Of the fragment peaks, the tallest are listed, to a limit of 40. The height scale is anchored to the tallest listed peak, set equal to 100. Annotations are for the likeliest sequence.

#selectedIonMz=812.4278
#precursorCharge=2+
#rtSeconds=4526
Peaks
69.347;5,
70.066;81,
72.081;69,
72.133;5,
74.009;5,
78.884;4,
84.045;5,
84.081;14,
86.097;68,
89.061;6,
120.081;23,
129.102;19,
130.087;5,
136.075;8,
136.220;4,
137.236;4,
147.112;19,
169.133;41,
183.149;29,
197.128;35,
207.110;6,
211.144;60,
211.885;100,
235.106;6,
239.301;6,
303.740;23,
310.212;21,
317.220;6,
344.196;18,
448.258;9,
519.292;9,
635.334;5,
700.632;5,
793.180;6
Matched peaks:
y1: 147.11
y3: 317.22
y4: 448.26
y5: 519.29
b2: 211.14
b3: 310.21
y1-H2O: 129.10
y1-NH3: 130.09
a2: 183.15
int PV-CO: 169.13
int PV: 197.13
int FS-CO: 207.11
int FS: 235.11
int PVF: 344.20
immonium P: 70.07
immonium V: 72.08
immonium E-H2O: 84.05
immonium K-NH3: 84.08
immonium L/I: 86.10
immonium F: 120.08
Peptide: LPVFSFGDLEAMGIK (prob. 90%)
Modifications: none | Molecular formula: C76H118N16O21S | Calculated mass: 1622.8378 Da | Precursor error: +2.0 ppm | Matched intensity: 75% | Cleavages seen: 6 of 14 | Measured neutral mass: 1622.841 Da | Residues whose order the peaks leave open: L1-P2, F4-E10, G13-I14

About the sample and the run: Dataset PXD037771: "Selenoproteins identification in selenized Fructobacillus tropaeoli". The sample material stems from Fructobacillus tropaeoli. Recorded for this sample: strain: CRL 2034; material: cell-free extract; medium: MRSf; time: 24 h growth; extract: size-exclusion chromatography selenium peak fraction, trypsin digest. Proteins were digested with trypsin. Fragmentation by HCD; spectra measured on Q Exactive HF.